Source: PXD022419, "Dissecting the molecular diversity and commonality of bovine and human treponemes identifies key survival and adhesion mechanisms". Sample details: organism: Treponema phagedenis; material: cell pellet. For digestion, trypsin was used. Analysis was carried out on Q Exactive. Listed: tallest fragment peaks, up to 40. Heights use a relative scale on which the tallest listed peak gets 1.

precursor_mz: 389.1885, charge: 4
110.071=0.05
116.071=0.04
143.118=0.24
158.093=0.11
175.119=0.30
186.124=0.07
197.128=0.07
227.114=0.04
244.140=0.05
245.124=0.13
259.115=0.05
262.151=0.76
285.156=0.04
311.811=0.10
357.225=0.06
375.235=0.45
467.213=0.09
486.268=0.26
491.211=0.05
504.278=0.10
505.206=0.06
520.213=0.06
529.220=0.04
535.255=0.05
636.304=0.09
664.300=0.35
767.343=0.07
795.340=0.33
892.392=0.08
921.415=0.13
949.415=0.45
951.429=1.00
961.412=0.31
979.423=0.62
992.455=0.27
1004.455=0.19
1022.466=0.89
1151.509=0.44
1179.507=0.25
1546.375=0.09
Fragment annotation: 175.119 (y1); 262.151 (y2); 375.235 (y3); 504.278 (y4); 529.220 (y9^2); 285.156 (b3); 664.300 (b6); 795.340 (b7); 892.392 (b8); 979.423 (b9); 1179.507 (b11); 158.093 (y1-NH3); 244.140 (y2-H2O); 245.124 (y2-NH3); 357.225 (y3-H2O); 486.268 (y4-H2O); 520.213 (y9-H2O^2); 961.412 (b9-H2O); 143.118 (a2); 636.304 (a6); 767.343 (a7); 951.429 (a9); 1151.509 (a11)
Plausible peptides:
* GLNVIEMPSAELSR with a calcium ion in place of two protons (+37.947 Da) (unlocalised) (prob. 0.90)
Protein: Arginine deiminase (arcA, A0AAE6IX00); Position in protein: 378-391